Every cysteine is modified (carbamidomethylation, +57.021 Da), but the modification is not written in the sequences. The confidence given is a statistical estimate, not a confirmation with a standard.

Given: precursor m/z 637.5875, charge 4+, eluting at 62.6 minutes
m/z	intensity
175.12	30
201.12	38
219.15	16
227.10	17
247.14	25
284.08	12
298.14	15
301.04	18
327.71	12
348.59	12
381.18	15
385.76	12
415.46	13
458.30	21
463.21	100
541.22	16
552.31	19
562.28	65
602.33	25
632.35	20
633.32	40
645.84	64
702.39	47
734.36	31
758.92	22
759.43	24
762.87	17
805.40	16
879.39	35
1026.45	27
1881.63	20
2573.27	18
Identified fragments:
175.12 → y1 +R
463.21 → y3 +CQ
562.28 → y4 +V
633.32 → y5 +A
734.36 → y6 +T
805.40 → y7 +A
201.12 → b2 +SL
645.84 → b13^2+
702.39 → b14^2+ +I
758.92 → b15^2+ +L
227.10 → internal PE
298.14 → internal PEA
What it could be:
1. SLAGSHSVILSTHILPEATAVCQR (90%)
Modifications: only the fixed ones | Molecular formula: C109H183N33O35S | Error: -2.6 ppm | Explained intensity: 56% | Bond coverage: 10 of 23 | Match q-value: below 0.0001 | Taxon: Nitrospira moscoviensis

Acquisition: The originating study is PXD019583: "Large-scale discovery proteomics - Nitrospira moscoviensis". The sample was sourced from Nitrospira moscoviensis. Conditions of this sample: run type: fraction series; strain: M-1; genome: NZ_CP011801.1; material: cells; medium: NOB mineral salts medium with nitrite; setting: membrane bioreactor, steady state; extract: soluble protein fraction, high pH reversed-phase fractionated; fraction: high pH fraction 8. Protease used: trypsin. The measurements were made on Q Exactive.